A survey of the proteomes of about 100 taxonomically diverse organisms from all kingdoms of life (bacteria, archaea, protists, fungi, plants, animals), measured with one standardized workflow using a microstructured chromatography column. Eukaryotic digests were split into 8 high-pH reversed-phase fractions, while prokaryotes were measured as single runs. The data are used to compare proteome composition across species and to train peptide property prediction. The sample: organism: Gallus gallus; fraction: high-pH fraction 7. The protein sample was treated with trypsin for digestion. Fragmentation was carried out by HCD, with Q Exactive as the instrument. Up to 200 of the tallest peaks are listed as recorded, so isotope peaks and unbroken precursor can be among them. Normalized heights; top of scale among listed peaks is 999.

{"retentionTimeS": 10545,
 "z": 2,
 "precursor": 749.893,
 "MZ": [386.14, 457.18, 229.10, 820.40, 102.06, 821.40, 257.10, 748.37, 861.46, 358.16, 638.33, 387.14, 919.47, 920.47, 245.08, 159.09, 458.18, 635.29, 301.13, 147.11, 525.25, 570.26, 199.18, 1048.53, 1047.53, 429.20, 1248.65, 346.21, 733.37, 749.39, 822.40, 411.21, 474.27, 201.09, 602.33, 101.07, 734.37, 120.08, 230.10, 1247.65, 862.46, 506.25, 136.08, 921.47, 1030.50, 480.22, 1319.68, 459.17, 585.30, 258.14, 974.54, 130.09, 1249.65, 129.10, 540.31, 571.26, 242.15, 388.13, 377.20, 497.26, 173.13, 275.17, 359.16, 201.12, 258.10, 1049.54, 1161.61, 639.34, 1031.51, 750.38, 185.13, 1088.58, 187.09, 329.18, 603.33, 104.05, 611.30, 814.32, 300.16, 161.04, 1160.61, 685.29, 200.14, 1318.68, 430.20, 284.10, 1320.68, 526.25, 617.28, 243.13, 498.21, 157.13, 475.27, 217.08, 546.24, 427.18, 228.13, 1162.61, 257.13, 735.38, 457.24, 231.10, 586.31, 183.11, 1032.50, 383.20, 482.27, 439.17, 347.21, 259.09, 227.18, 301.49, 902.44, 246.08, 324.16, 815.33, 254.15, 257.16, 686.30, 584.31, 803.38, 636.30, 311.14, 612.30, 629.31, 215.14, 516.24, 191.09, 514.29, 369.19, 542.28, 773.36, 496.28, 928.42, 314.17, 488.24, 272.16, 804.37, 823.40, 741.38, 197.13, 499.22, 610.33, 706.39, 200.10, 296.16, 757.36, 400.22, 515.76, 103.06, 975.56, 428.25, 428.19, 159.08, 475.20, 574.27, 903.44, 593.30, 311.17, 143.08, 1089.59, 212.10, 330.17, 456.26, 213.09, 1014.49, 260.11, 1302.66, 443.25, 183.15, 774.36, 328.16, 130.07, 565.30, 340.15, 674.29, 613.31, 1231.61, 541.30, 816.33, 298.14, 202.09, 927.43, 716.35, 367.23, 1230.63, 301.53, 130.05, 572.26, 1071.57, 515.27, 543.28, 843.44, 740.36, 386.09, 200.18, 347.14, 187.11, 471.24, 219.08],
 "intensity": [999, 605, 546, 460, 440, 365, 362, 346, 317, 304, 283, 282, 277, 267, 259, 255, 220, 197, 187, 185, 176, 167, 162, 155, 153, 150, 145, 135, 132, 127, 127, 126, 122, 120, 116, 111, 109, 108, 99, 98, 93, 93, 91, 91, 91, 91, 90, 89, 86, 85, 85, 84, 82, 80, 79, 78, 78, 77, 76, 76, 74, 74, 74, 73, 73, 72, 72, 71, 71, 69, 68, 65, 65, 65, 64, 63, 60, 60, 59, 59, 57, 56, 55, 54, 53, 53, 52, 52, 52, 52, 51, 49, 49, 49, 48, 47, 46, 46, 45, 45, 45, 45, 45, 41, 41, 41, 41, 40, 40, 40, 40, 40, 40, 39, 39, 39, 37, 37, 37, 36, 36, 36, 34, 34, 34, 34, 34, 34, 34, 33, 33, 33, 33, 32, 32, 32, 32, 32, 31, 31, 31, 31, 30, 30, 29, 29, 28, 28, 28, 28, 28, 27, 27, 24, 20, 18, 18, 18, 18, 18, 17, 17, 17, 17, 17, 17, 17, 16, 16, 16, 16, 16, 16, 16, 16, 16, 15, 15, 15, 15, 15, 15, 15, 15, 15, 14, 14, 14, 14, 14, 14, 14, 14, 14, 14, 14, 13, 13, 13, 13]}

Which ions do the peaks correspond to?
147.11 -> y1 +K, 377.20 -> y3 +TE, 506.25 -> y4 +E, 635.29 -> y5 +E, 861.46 -> y7 +LI, 974.54 -> y8 +L, 1088.58 -> y9 +N, 411.21 -> b3 +[Gln->pyro-Glu]-QLW, 525.25 -> b4 +N, 638.33 -> b5 +L, 129.10 -> y1-H2O, 130.09 -> y1-NH3, 258.14 -> y2-H2O, 488.24 -> y4-H2O, 617.28 -> y5-H2O, 843.44 -> y7-H2O, 1071.57 -> y9-NH3, 629.31 -> y10-NH3++, 197.13 -> a2, 610.33 -> a5, 741.38 -> p-NH3++, 101.07 -> imm(Q), 102.06 -> imm(E), 159.09 -> imm(W), 103.06 -> imm(E) 13C, 526.25 -> b4 13C, 636.30 -> y5 13C, 639.34 -> b5 13C, 862.46 -> y7 13C, 1089.59 -> y9 13C

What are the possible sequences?
[Gln->pyro-Glu]-QLWNLLIEETEK, probability 99%

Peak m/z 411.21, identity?
At m/z 411.21: b3, corresponding to the first 3 residues (QLW), charge 1+.

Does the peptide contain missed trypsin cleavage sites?
No.

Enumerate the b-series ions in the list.
b3, b4 and b5.